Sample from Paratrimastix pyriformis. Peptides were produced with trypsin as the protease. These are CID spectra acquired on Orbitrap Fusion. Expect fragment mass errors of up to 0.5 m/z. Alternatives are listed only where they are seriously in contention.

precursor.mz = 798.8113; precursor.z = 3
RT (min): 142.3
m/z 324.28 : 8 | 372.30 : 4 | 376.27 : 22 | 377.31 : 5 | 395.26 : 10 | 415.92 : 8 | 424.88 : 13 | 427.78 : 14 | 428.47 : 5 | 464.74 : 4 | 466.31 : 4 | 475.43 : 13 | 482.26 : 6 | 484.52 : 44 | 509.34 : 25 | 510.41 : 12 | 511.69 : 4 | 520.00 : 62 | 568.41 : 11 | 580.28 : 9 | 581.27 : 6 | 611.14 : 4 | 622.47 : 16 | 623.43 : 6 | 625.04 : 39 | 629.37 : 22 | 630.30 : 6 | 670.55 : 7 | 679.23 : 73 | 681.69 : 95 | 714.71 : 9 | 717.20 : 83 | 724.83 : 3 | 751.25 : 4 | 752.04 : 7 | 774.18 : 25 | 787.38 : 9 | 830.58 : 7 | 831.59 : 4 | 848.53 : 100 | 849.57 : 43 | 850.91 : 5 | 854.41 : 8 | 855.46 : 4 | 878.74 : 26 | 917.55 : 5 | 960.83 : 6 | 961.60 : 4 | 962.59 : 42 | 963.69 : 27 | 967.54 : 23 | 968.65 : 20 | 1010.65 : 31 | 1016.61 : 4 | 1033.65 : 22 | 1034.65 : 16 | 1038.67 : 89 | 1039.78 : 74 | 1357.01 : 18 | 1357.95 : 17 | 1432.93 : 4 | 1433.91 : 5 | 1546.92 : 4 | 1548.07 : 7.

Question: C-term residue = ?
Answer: Lysine [K].

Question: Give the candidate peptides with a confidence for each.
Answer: (+229.16)-IATNPQLAPLLANPEFVK(+229.16)
P(correct): 99%

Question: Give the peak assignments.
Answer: 376.27 y1+, 377.31 y1+ iso1, 424.88 y5++, 427.78 b6++, 475.43 y2+, 484.52 b7++, 520.00 b8++, 568.41 b9++, 622.47 y3+, 623.43 y3+ iso1, 625.04 b10++, 629.37 b4+, 630.30 b4+ iso1, 679.23 y10++, 681.69 b11++, 714.71 y11++, 717.20 b12++, 774.18 b13++, 830.58 y5-H2O+, 848.53 y5+, 849.57 y5+ iso1, 854.41 b6+, 855.46 b6+ iso1, 960.83 b16++, 962.59 y6+, 963.69 y6+ iso1, 967.54 b7+, 1016.61 y7-NH3+, 1033.65 y7+, 1034.65 y7+ iso1, 1038.67 b8+, 1039.78 b8+ iso1, 1357.01 y10+, 1357.95 y10+ iso1, 1432.93 b12+, 1433.91 b12+ iso1, 1546.92 b13+

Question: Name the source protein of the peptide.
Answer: Hsp70-Hsp90 organizing protein 2 (PAPYR_10873, A0ABQ8U510), residues 315 to 332.